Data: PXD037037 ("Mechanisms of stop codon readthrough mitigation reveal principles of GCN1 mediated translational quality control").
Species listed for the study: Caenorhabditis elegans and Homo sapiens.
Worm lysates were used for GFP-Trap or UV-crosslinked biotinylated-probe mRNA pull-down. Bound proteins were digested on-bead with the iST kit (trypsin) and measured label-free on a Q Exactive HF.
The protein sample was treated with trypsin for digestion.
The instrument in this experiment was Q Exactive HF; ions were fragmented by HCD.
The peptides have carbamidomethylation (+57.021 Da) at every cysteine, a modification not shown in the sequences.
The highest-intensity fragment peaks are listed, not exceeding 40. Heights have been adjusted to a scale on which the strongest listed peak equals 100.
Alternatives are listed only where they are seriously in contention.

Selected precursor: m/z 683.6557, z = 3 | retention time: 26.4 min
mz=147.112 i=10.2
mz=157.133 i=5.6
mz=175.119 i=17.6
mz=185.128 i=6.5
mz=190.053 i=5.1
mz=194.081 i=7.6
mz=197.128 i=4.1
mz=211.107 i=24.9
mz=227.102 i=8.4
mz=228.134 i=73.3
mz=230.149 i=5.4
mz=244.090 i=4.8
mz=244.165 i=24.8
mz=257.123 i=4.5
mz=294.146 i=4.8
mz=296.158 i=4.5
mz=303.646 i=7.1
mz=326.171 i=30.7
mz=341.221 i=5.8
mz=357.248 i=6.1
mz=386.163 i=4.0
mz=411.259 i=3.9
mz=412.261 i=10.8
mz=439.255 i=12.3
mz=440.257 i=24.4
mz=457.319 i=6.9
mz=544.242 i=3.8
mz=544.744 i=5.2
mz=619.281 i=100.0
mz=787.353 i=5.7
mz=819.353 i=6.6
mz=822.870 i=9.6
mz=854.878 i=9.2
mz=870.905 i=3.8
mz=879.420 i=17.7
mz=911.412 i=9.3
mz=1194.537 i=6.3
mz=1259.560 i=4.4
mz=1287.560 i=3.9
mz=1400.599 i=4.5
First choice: VQIAANEETQEREEQM[Oxidation]K (strong, 90%)
Precursor mass error: -1.4 ppm
Matched intensity: 41%
Bond coverage: 6 of 16
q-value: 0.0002
From protein: Nuclear autoantigenic sperm protein (NASP, P49321)
Organism: Homo sapiens
Neutral mass: 2047.945 Da
Ions assigned:
147.112	y1
294.146	y2
1194.537	y9
819.353	y13++
854.878	y14++
911.412	y15++
228.134	b2
341.221	b3
412.261	b4
230.149	y2-CH4SO
787.353	y13-CH4SO++
822.870	y14-CH4SO++
879.420	y15-CH4SO++
211.107	b2-NH3
257.123	internal-AAN
386.163	internal-AANE